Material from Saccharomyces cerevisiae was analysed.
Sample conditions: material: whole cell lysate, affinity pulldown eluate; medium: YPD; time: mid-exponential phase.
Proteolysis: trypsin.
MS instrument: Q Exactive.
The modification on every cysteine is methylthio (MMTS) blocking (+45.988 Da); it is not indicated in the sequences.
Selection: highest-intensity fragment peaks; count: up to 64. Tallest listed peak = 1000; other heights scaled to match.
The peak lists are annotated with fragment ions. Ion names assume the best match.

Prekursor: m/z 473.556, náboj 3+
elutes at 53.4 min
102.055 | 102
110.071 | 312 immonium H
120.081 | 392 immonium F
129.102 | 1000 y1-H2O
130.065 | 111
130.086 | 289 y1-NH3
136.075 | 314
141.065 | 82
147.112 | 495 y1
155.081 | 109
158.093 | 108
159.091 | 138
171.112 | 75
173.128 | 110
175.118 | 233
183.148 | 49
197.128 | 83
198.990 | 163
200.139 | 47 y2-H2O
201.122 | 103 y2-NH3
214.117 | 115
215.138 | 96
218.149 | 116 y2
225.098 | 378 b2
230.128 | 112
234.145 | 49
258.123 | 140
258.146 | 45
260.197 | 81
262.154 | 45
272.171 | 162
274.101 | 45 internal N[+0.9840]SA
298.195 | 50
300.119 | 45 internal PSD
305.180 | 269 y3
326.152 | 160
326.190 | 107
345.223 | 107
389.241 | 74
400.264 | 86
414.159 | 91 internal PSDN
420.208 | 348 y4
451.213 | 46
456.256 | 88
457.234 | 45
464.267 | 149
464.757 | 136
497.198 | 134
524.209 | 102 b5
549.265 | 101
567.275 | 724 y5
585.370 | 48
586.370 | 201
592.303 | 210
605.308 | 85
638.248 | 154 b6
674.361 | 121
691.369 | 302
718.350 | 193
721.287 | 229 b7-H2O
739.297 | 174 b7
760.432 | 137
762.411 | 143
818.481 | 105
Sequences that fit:
- SHPSDNTIFN[+0.9840]SAK, probability 0.99
Formula: C60H91N17O23
Matched intensity: 50%
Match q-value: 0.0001
Protein match: Arrestin-related trafficking adapter 3 (ALY2, P47029)
Taxon: Saccharomyces cerevisiae
Neutral mass: 1417.646 Da